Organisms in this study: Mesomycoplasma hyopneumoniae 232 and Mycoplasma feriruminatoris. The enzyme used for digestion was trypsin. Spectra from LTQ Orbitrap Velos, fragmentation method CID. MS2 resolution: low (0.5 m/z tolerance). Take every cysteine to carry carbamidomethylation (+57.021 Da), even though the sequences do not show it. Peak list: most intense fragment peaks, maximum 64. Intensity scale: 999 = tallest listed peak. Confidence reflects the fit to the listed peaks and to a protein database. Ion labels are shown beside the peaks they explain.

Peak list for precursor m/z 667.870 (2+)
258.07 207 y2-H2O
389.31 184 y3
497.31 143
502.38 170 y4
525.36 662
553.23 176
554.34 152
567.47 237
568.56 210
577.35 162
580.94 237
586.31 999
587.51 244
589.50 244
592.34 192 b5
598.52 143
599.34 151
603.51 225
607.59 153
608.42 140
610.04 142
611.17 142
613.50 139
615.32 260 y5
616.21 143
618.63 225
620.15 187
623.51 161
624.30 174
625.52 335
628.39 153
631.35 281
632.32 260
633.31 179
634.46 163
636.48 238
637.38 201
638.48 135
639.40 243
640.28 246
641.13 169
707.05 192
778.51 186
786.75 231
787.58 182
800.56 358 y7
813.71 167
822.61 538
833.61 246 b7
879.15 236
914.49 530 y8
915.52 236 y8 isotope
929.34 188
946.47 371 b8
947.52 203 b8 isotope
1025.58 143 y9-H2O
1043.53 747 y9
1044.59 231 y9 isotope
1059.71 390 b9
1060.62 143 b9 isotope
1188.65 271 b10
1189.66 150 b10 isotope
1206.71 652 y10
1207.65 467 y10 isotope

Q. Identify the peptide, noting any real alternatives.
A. {"KYENGQLLLEK": "99%"}

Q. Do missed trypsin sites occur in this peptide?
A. Yes: after K1 (1 in all).

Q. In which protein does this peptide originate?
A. Dihydrolipoyl dehydrogenase (CIB43_00026, A0A223M8T0, Mesomycoplasma hyopneumoniae), residues 232 to 242 (shared; other genes: 1).

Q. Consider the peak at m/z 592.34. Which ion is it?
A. The ion at m/z 592.34 is b5, corresponding to the first 5 residues (KYENG), charge 1+.